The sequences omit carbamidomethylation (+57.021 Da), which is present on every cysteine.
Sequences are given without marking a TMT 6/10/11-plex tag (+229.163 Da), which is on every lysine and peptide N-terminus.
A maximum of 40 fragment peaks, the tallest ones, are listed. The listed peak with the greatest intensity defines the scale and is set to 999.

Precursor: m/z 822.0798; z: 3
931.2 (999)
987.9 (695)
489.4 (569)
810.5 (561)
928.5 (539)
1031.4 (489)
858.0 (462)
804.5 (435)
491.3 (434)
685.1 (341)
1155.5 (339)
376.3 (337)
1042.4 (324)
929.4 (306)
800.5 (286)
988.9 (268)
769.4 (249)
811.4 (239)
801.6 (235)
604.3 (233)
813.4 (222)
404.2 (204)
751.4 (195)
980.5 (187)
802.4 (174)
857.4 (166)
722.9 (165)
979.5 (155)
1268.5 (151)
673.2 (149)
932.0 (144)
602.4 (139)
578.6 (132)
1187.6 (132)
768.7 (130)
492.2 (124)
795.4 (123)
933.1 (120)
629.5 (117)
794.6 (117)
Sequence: APEGESQPMTEVDLFISTQR
Reliability: 90%
Chemical formula: C103[13C]4H171N26[15N]O37S
Precursor error: +0.9 ppm
Matched intensity: 52%
Bonds covered: 8 of 19
Taxon: Homo sapiens
Measured neutral mass: 2463.218 Da
Order not shown by the fragments: A1-S6, P8-T10, E11-V12, D13-L14, T18-R20
Identified fragments: 404.2 -> y3+ +TQR, 491.3 -> y4+ +S, 604.3 -> y5+ +I, 751.4 -> y6+ +F, 376.3 -> y6++, 979.5 -> y8+ +DL, 769.4 -> y13++, 800.5 -> b6+, 928.5 -> b7+ +Q, 629.5 -> b10++ +PMT, 857.4 -> b14++, 931.2 -> b15++ +F, 987.9 -> b16++ +I, 1031.4 -> b17++ +S, 685.1 -> b11-H2O++, 492.2 -> y4+ isotope, 929.4 -> b7+ isotope

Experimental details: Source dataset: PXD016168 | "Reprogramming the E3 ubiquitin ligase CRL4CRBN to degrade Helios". Organism of origin: Homo sapiens. The study develops small-molecule molecular glues that reprogram the CRL4-CRBN E3 ligase to degrade the Treg transcription factor Helios. Global proteomics in Jurkat cells treated with DMSO (triplicate) or 1 µM of compound ALV1 or ALV2 for 4 hours assesses degradation selectivity, with all conditions multiplexed in one TMT 11-plex pool analysed as 24 fractions. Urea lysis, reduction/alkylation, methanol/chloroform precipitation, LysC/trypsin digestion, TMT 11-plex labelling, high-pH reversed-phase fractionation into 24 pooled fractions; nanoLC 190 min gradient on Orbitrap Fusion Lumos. Sample details: run type: fraction series; strain: Jurkat; material: cells; health: T-cell acute lymphoblastic leukemia cell line; time: 4 hours; tmt channels: vehicle (DMSO) x3, ALV1 1 µM, ALV2 1 µM; fraction: 5. The sample was digested using trypsin. Acquisition details: instrument Orbitrap Fusion Lumos, fragmentation CID. Low-resolution MS/MS; allow 0.5 m/z on fragment masses.